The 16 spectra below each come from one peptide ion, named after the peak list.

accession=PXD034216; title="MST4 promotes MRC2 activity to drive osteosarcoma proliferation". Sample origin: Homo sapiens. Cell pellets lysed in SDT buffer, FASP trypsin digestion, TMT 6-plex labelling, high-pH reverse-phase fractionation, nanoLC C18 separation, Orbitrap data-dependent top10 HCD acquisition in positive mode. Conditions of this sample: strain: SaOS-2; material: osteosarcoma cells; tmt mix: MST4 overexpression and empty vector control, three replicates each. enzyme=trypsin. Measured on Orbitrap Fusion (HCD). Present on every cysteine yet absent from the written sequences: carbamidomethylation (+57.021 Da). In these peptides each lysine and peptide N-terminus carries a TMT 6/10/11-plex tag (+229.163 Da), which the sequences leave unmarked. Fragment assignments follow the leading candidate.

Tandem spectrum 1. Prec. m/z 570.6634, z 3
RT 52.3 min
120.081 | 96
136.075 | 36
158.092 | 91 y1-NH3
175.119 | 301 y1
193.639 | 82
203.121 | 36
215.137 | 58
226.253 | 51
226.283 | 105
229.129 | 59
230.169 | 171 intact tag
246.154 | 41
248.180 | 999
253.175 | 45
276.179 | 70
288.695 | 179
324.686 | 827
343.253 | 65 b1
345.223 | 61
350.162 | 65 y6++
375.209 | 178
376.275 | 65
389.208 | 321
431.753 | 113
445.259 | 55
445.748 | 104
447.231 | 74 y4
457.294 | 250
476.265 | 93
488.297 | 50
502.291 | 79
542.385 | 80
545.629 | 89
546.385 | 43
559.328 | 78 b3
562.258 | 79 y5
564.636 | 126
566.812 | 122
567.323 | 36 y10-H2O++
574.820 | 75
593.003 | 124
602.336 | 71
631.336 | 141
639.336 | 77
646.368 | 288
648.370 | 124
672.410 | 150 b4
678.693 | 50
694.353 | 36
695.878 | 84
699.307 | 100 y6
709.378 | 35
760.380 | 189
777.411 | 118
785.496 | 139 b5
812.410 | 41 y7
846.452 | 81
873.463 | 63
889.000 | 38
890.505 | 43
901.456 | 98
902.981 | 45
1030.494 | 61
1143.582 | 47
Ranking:
  LESLLIIHDANSR (99%)
Molecular formula: C72[13C]4H129N20[15N]O23; Theoretical neutral mass: 1708.9675 Da; Mass error: +0.5 ppm; Matched intensity: 18%; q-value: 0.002; Order not fixed by the main ion series: E2-S3, A10-S12

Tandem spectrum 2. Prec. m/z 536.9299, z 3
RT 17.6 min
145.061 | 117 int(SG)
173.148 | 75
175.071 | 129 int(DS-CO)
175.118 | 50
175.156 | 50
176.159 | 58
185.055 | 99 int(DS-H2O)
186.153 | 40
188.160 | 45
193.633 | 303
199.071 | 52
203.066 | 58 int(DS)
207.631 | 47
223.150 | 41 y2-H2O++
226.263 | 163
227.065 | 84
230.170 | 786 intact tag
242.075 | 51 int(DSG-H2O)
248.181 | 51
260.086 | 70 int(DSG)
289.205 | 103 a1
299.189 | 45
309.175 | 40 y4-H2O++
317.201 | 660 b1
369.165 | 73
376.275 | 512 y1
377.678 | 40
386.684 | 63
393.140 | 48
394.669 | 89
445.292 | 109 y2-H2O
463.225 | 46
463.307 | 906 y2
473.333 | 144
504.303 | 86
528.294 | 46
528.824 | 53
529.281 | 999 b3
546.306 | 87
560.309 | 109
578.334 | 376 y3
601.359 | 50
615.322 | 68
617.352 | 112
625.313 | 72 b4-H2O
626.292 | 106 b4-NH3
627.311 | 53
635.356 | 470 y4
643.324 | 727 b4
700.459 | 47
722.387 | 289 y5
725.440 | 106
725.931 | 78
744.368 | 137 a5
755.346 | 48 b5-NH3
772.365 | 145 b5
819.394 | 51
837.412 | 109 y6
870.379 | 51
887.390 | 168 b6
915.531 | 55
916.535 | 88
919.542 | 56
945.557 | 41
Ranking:
  SPDNEDSGDSK (99%)
Molecular formula: C59[13C]8H107N15[15N]2O28; Theoretical neutral mass: 1607.7681 Da; Mass error: -0.1 ppm; Matched intensity: 72%; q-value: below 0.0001; Order not fixed by the main ion series: P2-D3

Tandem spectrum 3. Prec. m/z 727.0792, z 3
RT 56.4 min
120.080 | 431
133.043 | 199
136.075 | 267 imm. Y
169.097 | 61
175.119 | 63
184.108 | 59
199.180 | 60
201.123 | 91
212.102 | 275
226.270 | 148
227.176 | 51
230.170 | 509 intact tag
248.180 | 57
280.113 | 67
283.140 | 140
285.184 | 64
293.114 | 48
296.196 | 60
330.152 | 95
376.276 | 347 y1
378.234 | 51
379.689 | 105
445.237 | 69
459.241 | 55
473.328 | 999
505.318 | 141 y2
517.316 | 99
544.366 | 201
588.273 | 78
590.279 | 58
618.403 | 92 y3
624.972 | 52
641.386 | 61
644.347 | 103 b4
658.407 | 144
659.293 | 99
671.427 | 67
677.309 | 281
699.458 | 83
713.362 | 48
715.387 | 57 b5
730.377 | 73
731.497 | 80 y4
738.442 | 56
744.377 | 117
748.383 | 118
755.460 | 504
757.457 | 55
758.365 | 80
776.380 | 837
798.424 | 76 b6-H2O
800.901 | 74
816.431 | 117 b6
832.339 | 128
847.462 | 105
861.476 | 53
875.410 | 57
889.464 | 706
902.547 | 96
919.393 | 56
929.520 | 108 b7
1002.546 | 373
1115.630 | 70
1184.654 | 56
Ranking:
  ADIDATLYEQVILEK (90%)
Molecular formula: C93[13C]8H165N19[15N]2O31; Theoretical neutral mass: 2178.2189 Da; Mass error: -1.5 ppm; Matched intensity: 19%; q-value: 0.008; Order not fixed by the main ion series: A1-D4, Y8-V11

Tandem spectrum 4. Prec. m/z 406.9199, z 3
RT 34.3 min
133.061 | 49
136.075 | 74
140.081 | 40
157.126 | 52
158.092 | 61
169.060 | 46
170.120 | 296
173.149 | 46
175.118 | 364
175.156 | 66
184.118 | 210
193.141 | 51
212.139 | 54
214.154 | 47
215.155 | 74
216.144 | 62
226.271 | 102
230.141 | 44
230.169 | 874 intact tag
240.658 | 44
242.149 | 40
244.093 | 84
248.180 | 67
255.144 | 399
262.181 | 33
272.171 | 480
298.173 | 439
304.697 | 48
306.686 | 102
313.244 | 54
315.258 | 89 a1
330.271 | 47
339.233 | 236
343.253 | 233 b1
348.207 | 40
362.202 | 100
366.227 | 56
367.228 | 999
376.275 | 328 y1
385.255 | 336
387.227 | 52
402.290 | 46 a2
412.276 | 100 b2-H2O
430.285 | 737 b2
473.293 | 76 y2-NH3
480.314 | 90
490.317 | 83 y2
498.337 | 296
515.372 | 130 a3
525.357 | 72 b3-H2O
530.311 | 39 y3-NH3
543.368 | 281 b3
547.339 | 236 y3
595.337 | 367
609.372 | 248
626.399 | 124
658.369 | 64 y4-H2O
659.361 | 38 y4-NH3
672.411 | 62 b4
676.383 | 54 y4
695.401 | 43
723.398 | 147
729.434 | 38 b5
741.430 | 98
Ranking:
  ISIEGNK (99%)
Molecular formula: C48[13C]8H97N11[15N]2O16; Theoretical neutral mass: 1217.7385 Da; Mass error: -0.5 ppm; Matched intensity: 34%; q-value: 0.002; Order not fixed by the main ion series: none

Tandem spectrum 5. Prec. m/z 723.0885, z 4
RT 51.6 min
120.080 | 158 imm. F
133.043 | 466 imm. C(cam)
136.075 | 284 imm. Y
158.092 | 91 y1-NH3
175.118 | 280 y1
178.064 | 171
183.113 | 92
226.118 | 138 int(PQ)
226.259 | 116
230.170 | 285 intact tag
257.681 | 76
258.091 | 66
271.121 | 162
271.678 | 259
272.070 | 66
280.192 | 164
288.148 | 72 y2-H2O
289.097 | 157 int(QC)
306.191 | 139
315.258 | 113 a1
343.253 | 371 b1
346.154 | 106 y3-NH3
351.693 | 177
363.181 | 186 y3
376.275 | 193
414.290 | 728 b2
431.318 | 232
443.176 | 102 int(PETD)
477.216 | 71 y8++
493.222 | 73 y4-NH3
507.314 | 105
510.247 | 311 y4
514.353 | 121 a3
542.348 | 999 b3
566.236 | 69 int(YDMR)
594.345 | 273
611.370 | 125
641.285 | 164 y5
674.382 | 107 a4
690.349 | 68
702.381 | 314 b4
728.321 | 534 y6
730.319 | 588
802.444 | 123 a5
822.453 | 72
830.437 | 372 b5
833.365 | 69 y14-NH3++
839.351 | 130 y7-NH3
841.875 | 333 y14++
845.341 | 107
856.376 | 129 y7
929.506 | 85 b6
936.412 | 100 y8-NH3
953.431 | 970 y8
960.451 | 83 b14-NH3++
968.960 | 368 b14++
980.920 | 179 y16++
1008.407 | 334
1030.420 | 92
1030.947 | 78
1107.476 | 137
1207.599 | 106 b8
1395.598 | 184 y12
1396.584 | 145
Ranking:
  LAQCQVYDMRPETDPQSMFGMR (99%)
Molecular formula: C119[13C]4H194N33[15N]O38S4; Theoretical neutral mass: 2888.3281 Da; Mass error: -1.1 ppm; Matched intensity: 70%; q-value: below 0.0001; Order not fixed by the main ion series: Y7-D8, M9-R10, P11-D14, G20-M21

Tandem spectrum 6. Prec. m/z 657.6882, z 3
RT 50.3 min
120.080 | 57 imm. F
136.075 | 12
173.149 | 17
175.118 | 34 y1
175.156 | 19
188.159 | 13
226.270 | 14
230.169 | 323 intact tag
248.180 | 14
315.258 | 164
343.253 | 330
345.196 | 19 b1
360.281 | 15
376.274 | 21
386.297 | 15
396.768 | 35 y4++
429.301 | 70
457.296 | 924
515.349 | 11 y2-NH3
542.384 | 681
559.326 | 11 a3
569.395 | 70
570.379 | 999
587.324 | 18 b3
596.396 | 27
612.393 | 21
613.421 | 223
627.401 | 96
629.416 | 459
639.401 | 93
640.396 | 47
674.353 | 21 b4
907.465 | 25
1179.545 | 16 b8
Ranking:
  DLESFNEDFLKR (90%)
Molecular formula: C83[13C]8H141N19[15N]2O27; Theoretical neutral mass: 1970.0515 Da; Mass error: -4.4 ppm; Matched intensity: 11%; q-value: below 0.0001; Order not fixed by the main ion series: L2-E3, F5-D8, F9-K11

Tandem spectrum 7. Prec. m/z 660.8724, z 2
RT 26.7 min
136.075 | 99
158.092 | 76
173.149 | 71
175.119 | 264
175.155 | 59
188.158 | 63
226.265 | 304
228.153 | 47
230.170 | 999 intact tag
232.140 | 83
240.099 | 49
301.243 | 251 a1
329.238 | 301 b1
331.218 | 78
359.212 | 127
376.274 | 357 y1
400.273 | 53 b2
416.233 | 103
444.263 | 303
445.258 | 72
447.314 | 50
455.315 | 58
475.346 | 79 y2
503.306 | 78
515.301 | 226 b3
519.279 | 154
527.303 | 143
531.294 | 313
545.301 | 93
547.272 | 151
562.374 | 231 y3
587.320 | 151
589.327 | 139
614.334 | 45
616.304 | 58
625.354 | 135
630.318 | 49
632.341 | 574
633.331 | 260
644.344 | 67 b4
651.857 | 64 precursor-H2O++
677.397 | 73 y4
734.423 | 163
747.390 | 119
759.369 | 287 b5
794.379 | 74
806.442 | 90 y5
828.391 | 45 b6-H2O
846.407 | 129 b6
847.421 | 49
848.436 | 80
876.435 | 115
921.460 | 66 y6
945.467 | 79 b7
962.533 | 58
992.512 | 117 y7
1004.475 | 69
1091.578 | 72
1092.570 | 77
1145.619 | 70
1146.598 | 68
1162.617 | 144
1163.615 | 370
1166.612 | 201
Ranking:
  VADEDSVK (99%)
Molecular formula: C51[13C]8H99N11[15N]2O20; Theoretical neutral mass: 1319.7338 Da; Mass error: -2.7 ppm; Matched intensity: 37%; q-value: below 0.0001; Order not fixed by the main ion series: none

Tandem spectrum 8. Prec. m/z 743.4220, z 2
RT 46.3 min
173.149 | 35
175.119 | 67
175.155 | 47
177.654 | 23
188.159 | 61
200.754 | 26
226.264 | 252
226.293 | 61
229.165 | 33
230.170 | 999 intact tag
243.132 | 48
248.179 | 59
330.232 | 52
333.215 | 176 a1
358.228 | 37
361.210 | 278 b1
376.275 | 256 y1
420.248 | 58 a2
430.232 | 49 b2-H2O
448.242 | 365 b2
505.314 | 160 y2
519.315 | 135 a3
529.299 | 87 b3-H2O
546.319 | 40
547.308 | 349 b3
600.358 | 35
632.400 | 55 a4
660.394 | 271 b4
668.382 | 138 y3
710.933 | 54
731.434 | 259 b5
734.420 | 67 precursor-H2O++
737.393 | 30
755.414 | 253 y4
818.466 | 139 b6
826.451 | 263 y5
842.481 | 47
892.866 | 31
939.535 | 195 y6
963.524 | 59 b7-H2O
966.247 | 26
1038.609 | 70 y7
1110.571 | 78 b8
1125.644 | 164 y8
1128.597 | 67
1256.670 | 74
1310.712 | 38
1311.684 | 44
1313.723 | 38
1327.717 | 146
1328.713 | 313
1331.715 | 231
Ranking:
  MSVLASYEK (99%)
Molecular formula: C61[13C]8H114N12[15N]2O19S; Theoretical neutral mass: 1484.8314 Da; Mass error: -1.3 ppm; Matched intensity: 71%; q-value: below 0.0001; Order not fixed by the main ion series: none

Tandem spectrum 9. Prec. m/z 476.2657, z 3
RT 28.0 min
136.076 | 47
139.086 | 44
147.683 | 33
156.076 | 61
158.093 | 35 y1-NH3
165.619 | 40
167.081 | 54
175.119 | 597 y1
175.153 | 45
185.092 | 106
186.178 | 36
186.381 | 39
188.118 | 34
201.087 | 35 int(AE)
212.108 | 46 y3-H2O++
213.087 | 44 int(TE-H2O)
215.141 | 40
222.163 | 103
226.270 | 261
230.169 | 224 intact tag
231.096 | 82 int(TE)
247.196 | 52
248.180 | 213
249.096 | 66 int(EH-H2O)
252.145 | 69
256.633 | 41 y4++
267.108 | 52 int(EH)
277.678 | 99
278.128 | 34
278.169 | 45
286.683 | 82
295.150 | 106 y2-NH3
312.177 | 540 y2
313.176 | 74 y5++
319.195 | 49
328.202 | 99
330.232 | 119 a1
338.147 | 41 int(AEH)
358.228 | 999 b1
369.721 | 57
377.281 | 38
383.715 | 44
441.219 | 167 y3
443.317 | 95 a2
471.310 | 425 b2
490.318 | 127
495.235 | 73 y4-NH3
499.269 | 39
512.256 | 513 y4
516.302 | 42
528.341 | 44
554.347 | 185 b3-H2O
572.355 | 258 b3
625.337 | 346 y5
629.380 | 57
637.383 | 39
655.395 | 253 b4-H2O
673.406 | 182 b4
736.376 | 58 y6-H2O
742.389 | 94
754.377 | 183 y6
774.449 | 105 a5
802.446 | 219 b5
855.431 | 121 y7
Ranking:
  QITTELAEHR (99%)
Molecular formula: C58[13C]4H104N17[15N]O20; Theoretical neutral mass: 1425.7779 Da; Mass error: -1.8 ppm; Matched intensity: 74%; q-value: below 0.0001; Order not fixed by the main ion series: none

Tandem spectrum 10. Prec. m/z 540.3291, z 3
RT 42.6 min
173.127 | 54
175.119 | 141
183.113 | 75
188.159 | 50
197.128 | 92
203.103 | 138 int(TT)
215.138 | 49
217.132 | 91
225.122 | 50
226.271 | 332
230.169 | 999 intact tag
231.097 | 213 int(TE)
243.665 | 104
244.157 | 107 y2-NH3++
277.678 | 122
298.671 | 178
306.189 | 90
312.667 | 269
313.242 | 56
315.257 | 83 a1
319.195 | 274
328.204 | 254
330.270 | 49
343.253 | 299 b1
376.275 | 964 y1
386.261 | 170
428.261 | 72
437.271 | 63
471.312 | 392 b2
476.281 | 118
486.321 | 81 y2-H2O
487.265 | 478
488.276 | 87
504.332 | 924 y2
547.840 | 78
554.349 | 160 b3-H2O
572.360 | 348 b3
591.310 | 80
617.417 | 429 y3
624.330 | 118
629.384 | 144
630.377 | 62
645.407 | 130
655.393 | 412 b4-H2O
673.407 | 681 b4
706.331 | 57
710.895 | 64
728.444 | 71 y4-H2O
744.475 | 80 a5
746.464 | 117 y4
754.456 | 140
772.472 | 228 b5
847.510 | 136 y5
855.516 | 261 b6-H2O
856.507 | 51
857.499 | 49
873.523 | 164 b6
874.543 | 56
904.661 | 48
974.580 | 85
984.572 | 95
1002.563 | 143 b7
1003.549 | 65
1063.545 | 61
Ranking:
  IQTTVTELQK (99%)
Molecular formula: C66[13C]8H129N15[15N]2O22; Theoretical neutral mass: 1617.9707 Da; Mass error: -3.2 ppm; Matched intensity: 61%; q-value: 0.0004; Order not fixed by the main ion series: none

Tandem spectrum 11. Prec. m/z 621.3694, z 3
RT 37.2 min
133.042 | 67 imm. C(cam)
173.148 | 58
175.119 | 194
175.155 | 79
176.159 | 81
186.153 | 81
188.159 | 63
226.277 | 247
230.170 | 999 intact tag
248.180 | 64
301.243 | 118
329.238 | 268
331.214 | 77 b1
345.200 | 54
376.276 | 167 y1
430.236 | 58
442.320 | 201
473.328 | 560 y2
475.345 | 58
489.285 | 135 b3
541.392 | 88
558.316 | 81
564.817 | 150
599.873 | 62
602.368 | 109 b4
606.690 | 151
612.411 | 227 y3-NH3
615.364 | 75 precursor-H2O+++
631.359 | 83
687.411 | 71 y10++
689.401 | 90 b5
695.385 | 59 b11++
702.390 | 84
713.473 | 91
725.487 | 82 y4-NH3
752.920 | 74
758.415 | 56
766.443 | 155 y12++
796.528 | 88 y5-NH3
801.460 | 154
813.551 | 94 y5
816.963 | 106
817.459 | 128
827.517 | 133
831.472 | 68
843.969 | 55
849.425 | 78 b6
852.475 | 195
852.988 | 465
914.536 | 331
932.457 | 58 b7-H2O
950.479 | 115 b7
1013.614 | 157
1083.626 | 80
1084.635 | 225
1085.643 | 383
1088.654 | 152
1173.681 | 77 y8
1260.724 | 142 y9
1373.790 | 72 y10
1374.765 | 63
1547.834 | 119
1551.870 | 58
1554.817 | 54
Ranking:
  TGTLSCTVALRPK (99%)
Molecular formula: C75[13C]8H146N20[15N]2O23S; Theoretical neutral mass: 1861.0861 Da; Mass error: +0.1 ppm; Matched intensity: 40%; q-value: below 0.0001; Order not fixed by the main ion series: G2-T3, A9-R11

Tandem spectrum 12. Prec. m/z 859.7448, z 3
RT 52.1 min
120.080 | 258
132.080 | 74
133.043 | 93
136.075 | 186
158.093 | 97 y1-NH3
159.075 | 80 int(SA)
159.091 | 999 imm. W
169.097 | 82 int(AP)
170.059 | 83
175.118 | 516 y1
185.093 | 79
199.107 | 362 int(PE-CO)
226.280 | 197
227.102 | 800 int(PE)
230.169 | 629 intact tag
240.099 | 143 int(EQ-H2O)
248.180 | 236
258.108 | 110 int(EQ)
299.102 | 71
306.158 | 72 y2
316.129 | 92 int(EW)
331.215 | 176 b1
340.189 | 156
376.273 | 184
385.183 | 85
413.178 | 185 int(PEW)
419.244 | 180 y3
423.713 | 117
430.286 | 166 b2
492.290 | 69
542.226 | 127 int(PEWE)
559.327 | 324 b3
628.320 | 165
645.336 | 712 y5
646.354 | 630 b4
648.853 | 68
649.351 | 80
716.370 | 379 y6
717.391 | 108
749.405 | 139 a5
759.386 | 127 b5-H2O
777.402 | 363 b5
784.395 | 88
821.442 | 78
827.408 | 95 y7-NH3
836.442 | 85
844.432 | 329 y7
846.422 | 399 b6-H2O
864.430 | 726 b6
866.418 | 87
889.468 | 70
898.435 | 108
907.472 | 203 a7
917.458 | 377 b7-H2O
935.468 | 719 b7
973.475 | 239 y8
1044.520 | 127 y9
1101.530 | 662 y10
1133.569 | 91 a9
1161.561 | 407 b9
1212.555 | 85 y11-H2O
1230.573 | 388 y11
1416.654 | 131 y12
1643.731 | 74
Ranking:
  TVESMSAPEWEGAEQAPELMR (99%)
Molecular formula: C107[13C]4H174N27[15N]O38S2; Theoretical neutral mass: 2576.2090 Da; Mass error: +1.4 ppm; Matched intensity: 81%; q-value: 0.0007; Order not fixed by the main ion series: P8-E9, P17-E18

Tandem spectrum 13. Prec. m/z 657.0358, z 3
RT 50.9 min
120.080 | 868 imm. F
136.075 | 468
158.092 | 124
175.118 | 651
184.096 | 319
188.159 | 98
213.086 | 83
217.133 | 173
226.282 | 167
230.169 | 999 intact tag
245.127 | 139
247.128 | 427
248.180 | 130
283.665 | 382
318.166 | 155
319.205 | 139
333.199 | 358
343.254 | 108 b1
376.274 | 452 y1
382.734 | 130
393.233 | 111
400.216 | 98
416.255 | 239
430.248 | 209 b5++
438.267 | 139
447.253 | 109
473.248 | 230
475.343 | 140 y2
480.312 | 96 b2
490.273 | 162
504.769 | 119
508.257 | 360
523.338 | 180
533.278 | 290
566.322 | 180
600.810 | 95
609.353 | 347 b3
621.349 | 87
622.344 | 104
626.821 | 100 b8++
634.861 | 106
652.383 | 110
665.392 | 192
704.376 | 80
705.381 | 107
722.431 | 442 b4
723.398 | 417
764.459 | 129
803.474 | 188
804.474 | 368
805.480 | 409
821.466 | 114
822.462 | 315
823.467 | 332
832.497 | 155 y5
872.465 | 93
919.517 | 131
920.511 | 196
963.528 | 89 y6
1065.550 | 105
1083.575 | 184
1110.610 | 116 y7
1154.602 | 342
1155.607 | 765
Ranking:
  IHELHFMDELVK (99%)
Molecular formula: C85[13C]8H147N19[15N]2O23S; Theoretical neutral mass: 1968.0908 Da; Mass error: -2.7 ppm; Matched intensity: 27%; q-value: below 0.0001; Order not fixed by the main ion series: E9-L10

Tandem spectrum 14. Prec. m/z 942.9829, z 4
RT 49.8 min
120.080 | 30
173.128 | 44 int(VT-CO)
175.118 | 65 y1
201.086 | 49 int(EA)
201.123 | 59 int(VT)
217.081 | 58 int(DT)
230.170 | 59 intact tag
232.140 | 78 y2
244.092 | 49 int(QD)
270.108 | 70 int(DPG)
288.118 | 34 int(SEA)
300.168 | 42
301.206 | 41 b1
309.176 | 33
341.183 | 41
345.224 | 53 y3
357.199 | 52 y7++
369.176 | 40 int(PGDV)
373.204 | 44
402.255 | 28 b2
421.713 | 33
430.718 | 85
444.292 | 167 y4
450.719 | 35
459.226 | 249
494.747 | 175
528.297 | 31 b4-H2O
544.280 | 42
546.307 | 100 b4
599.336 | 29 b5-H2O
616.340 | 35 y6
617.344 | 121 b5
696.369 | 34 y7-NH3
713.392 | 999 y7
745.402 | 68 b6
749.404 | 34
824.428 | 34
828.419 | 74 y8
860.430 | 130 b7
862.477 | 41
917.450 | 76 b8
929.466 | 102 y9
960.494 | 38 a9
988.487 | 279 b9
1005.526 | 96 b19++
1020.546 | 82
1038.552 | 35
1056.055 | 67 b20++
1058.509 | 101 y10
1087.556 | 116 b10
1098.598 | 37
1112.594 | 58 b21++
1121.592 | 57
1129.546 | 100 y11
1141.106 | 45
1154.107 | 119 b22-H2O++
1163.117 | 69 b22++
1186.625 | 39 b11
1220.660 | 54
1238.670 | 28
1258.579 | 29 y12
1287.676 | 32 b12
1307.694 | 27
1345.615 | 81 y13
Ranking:
  ATGSAQDGAVVTPSRPLGDTLTVSEAETDPGDVLGR (99%)
Molecular formula: C155[13C]4H263N44[15N]O60; Theoretical neutral mass: 3767.9016 Da; Mass error: +0.2 ppm; Matched intensity: 76%; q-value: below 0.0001; Order not fixed by the main ion series: G3-S4, P13-D19, G31-D32

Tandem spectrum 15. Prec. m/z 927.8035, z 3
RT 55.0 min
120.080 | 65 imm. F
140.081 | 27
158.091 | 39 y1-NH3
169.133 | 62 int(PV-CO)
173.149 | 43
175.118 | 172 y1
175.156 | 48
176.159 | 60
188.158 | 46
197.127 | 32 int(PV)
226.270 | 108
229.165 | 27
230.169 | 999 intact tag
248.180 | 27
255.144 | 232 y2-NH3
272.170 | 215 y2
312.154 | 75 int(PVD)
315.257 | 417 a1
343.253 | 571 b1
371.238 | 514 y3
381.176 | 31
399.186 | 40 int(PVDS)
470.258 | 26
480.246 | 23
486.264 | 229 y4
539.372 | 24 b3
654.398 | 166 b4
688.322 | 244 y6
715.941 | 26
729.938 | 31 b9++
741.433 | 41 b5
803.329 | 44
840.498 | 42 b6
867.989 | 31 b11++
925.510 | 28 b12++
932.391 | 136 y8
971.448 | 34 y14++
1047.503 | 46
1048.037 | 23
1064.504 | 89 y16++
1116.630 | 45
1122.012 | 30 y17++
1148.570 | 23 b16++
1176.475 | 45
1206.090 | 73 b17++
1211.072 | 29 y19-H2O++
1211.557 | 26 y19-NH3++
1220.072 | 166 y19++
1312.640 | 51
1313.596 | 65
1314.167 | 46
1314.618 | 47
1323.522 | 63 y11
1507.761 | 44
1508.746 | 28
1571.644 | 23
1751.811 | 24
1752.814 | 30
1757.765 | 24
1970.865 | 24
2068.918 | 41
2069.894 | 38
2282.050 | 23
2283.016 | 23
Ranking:
  LPVDSVFNKFEDEDSDDVPR (99%)
Molecular formula: C117[13C]8H191N27[15N]2O42; Theoretical neutral mass: 2780.3910 Da; Mass error: -0.9 ppm; Matched intensity: 80%; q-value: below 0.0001; Order not fixed by the main ion series: P2-V3, F7-K9, F10-E11, E13-D14, S15-D16

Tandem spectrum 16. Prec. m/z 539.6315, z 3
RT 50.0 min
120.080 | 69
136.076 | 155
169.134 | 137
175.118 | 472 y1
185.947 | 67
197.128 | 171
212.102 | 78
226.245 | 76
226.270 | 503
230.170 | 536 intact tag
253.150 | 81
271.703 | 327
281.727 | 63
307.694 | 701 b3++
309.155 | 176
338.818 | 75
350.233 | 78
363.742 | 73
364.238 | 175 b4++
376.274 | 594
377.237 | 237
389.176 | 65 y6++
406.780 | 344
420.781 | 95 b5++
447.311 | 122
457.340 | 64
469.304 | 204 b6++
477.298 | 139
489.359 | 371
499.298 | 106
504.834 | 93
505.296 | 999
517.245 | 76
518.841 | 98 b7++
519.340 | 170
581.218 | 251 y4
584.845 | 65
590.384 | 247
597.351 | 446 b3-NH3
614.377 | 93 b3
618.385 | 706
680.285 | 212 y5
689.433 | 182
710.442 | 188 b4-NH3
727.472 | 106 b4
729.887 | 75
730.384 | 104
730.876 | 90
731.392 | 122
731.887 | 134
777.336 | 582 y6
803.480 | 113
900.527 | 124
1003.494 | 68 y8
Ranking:
  IRDLLPVMCDR (99%)
Molecular formula: C66[13C]4H122N19[15N]O19S2; Theoretical neutral mass: 1615.8741 Da; Mass error: -0.9 ppm; Matched intensity: 37%; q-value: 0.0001; Order not fixed by the main ion series: I1-D3, M8-D10